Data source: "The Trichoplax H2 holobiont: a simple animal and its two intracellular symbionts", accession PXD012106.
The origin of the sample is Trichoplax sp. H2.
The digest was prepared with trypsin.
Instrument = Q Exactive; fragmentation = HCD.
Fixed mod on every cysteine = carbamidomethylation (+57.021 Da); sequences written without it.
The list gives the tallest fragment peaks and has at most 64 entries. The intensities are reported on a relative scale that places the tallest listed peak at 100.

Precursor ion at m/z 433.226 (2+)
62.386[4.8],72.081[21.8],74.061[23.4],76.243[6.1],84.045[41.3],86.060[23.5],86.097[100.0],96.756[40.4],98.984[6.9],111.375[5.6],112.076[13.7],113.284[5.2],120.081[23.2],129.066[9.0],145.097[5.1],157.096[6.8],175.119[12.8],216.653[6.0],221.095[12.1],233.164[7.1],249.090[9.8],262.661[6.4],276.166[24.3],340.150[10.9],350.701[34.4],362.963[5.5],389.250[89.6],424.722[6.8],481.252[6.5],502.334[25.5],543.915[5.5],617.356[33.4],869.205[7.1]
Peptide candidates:
1. M(ox)TDIITR: 99%
Chemical formula: C35H64N10O13S
Bond coverage: 5 of 6
Protein: Small ribosomal subunit protein eS1 (TRIADDRAFT_36460, B3S6Y0)
Neutral mass: 864.437 Da
Interpreted peaks:
74.061	imm(T)
86.097	imm(L/I)
175.119	y1
221.095	a2
249.090	b2
276.166	y2
350.701	y6-H2O++
389.250	y3
502.334	y4
617.356	y5